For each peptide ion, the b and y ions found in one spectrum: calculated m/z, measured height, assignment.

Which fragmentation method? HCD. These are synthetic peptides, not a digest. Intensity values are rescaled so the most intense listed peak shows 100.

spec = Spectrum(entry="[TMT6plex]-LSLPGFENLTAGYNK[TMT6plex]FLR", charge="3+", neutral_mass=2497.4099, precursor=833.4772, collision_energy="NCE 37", masses=[175.119, 288.203, 343.254, 396.768, 430.286, 435.271, 453.790, 535.321, 543.370, 563.832, 599.351, 640.423, 649.875, 697.445, 706.417, 763.438, 792.529, 827.959, 844.513, 901.494, 906.572, 930.004, 973.556, 978.531, 1032.580, 1035.073, 1069.636, 1078.589, 1087.599, 1106.114, 1126.657, 1162.656, 1197.694, 1200.683, 1298.742, 1301.730, 1372.767, 1411.826, 1429.789, 1525.869, 1654.911, 1801.980, 1859.001, 1956.054], heights=[39, 5, 43, 3, 73, 8, 3, 4, 100, 8, 10, 3, 13, 44, 9, 19, 3, 5, 27, 6, 7, 6, 29, 82, 5, 9, 7, 17, 30, 5, 32, 13, 34, 6, 41, 3, 2, 8, 2, 9, 4, 7, 2, 5], ion=["y1", "y2", "b1", "y4²⁺", "b2", "y3", "y5²⁺", "y6²⁺", "b3", "y7²⁺", "y8²⁺", "b4", "y9²⁺", "b5", "y10²⁺", "y11²⁺", "y4", "y12²⁺", "b6", "y13²⁺", "y5", "y14²⁺", "b7", "y15²⁺", "b15²⁺", "y16²⁺", "y6", "y17²⁺", "b8", "b16²⁺", "y7", "b17²⁺", "y8", "b9", "y9", "b10", "b11", "y10", "b12", "y11", "y12", "y13", "y14", "y15"])

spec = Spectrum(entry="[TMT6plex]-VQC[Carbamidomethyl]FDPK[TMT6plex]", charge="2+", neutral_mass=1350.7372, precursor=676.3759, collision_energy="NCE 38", masses=[329.239, 376.276, 457.297, 473.328, 588.355, 617.328, 764.396, 879.423, 895.455, 1023.513], heights=[21, 11, 18, 100, 2, 4, 2, 25, 1, 1], ion=["b1", "y1", "b2", "y2", "y3", "b3", "b4", "b5", "y5", "y6"])

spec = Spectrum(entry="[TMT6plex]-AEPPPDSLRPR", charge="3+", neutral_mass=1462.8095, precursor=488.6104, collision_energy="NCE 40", masses=[175.119, 271.182, 272.172, 301.207, 314.698, 372.212, 420.738, 428.273, 430.250, 469.264, 517.791, 527.303, 628.389, 645.356, 743.416, 836.435, 840.469, 937.521], heights=[10, 2, 14, 20, 58, 2, 9, 1, 100, 27, 21, 25, 6, 1, 2, 2, 6, 3], ion=["y1", "y4²⁺", "y2", "b1", "y5²⁺", "y6²⁺", "y7²⁺", "y3", "b2", "y8²⁺", "y9²⁺", "b3", "y5", "b10²⁺", "y6", "b6", "y7", "y8"])

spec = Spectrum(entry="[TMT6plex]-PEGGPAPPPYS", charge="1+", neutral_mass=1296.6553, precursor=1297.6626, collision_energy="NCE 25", masses=[366.166, 456.266, 463.219, 513.287, 560.271, 570.308, 667.361, 728.361, 738.398, 785.383, 835.451, 842.404, 932.504, 1192.620], heights=[1, 7, 3, 3, 29, 8, 2, 2, 100, 1, 15, 1, 2, 10], ion=["y3", "b2", "y4", "b3", "y5", "b4", "b5", "y7", "b6", "y8", "b7", "y9", "b8", "b10"])

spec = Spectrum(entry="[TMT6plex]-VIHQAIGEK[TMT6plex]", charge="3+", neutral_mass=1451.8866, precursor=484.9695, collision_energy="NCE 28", masses=[290.194, 329.239, 338.216, 354.224, 376.276, 389.742, 437.763, 442.323, 446.284, 474.795, 505.318, 539.316, 562.340, 579.382, 675.424, 707.440, 746.461, 778.477, 874.520], heights=[10, 3, 2, 92, 14, 100, 3, 15, 14, 4, 11, 2, 80, 36, 36, 3, 24, 3, 1], ion=["b3²⁺", "b1", "y4²⁺", "b4²⁺", "y1", "b5²⁺", "y6²⁺", "b2", "b6²⁺", "b7²⁺", "y2", "b8²⁺", "y3", "b3", "y4", "b4", "y5", "b5", "y6"])

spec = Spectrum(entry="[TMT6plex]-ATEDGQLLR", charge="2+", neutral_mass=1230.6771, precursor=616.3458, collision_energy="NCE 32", masses=[175.119, 288.203, 301.207, 401.287, 402.255, 531.298, 586.367, 646.325, 701.394, 703.346, 830.437, 831.405, 931.484, 944.489, 1057.573], heights=[40, 2, 15, 3, 6, 14, 100, 80, 15, 12, 10, 72, 25, 44, 25], ion=["y1", "y2", "b1", "y3", "b2", "b3", "y5", "b4", "y6", "b5", "y7", "b6", "y8", "b7", "b8"])

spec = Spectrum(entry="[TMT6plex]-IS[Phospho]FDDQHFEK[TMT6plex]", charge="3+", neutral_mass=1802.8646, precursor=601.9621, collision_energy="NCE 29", masses=[326.697, 343.254, 376.276, 395.226, 459.256, 505.318, 510.253, 516.769, 576.750, 647.817, 650.284, 652.387, 714.805, 772.348, 789.446, 887.375, 1015.434], heights=[2, 9, 52, 54, 28, 78, 3, 20, 37, 9, 8, 100, 3, 8, 67, 19, 17], ion=["y3²⁺", "b1", "y1", "y4²⁺", "y5²⁺", "y2", "b2", "y6²⁺", "b7²⁺", "y8²⁺", "b8²⁺", "y3", "b9²⁺", "b4", "y4", "b5", "b6"])

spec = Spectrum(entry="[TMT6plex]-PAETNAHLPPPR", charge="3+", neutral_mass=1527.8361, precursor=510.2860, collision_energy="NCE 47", masses=[175.119, 233.642, 272.172, 290.184, 369.224, 398.260, 466.277, 475.748, 527.303, 579.361, 628.350, 629.343, 716.420, 742.393, 813.430], heights=[36, 3, 21, 3, 39, 22, 100, 3, 35, 16, 25, 5, 4, 78, 36], ion=["y1", "y4²⁺", "y2", "y5²⁺", "y3", "b2", "y4", "b7²⁺", "b3", "y5", "b4", "b10²⁺", "y6", "b5", "b6"])

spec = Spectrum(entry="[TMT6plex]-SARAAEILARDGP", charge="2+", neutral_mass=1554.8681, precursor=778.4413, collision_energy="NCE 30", masses=[116.071, 444.220, 515.257, 521.316, 544.340, 556.835, 584.825, 620.344, 634.885, 692.399, 720.910, 741.425, 815.457, 941.505, 1012.542, 1112.662], heights=[3, 1, 1, 3, 7, 3, 3, 3, 19, 100, 13, 14, 14, 1, 9, 3], ion=["y1", "y4", "y5", "b8²⁺", "b3", "b9²⁺", "y11²⁺", "y12²⁺", "b10²⁺", "b11²⁺", "b12²⁺", "y7", "b6", "y9", "y10", "b9"])

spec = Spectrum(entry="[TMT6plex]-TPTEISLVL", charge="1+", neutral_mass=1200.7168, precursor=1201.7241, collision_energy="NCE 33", masses=[231.170, 331.218, 529.318, 658.361, 771.445, 858.477, 871.513, 971.561, 1070.630], heights=[1, 76, 14, 100, 57, 76, 5, 62, 50], ion=["y2", "b1", "b3", "b4", "b5", "b6", "y8", "b7", "b8"])

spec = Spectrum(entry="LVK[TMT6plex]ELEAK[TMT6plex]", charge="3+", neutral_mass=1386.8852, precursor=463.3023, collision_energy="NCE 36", masses=[213.160, 224.160, 285.712, 350.234, 376.276, 447.313, 570.418, 576.355, 588.374, 637.908, 689.440, 699.460, 818.482], heights=[15, 2, 16, 4, 55, 76, 21, 100, 55, 10, 21, 29, 6], ion=["b2", "y2²⁺", "b3²⁺", "b4²⁺", "y1", "y2", "b3", "y3", "y6²⁺", "y7²⁺", "y4", "b4", "y5"])